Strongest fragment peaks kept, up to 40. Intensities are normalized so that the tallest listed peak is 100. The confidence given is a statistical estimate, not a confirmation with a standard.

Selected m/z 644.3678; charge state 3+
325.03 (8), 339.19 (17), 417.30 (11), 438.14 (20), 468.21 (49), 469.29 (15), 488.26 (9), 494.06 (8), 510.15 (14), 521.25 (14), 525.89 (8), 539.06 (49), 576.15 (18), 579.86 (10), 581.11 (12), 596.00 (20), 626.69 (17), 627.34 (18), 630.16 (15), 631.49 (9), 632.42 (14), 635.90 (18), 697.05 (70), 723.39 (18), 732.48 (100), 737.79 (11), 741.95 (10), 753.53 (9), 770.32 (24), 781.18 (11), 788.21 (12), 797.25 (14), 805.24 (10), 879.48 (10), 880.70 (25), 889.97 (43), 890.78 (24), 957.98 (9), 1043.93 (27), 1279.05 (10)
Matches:
1. QLSQSLLPAIVELAEDAK[Label:13C(6)] (0.90)
Modifications: a heavy SILAC label on K18
Elemental formula: C79[13C]6H145N21O29
Error: +5.0 ppm
Bond coverage: 7 of 17
Precursor neutral mass: 1930.082 Da
Stretches of unproven order: Q1-Q4, S5-L7, P8-V11, E12-L13, D16-A17
Peak identities:
732.48,b(14)^2+
697.05,b(13)^2+
468.21,y(4)
539.06,y(5)
889.97,b(17)^2+
770.32,b(7)
723.39,b(14)-H2O^2+
576.15,b(11)^2+
339.19,y(3)
469.29,y(4) isotope
521.25,y(5)-H2O
797.25,b(15)^2+
581.11,y(11)^2+
788.21,b(15)-H2O^2+
737.79,y(14)^2+
781.18,y(7)
631.49,b(12)-H2O^2+
488.26,y(9)-H2O^2+

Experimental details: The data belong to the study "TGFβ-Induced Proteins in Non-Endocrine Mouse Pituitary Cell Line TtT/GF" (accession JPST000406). Taxon: Mus musculus. Recorded for this sample: strain: TtT/GF; material: cultured cells; silac mix: vehicle (light) and SB431542 TGFβ receptor I inhibitor (heavy); fraction: fraction 2. The protease here was trypsin. Spectrometer: LTQ Orbitrap. Expect fragment mass errors of up to 0.5 m/z.